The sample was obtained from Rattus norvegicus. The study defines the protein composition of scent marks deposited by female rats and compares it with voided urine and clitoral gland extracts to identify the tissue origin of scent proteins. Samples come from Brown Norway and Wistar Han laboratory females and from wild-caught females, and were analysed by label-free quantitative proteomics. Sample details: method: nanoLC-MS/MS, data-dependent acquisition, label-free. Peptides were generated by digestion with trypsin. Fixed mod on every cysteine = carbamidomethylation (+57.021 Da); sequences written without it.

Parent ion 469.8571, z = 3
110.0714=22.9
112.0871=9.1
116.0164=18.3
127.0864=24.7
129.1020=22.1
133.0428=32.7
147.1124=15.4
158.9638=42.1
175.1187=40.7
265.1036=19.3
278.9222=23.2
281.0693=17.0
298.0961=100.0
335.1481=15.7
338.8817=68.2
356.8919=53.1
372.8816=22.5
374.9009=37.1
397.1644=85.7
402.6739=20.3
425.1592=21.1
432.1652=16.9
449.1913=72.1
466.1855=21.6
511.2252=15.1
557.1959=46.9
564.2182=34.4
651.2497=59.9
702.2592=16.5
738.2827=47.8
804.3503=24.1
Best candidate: CHVCISSDNCR [0.99]
Modified residues: only the fixed ones | Chemical formula: C52H86N20O20S3 | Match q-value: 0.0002 | Taxon: Rattus norvegicus | Measured neutral mass: 1406.549 Da
Identified fragments:
m/z 298.0961: b2
m/z 397.1644: b3
m/z 449.1913: y3
m/z 651.2497: y5
m/z 738.2827: y6
m/z 557.1959: b4
m/z 175.1187: y1
m/z 564.2182: y4
m/z 133.0428: a1
m/z 110.0714: imm(H)
m/z 432.1652: y3-NH3
m/z 335.1481: y2
m/z 112.0871: imm(R-NH3)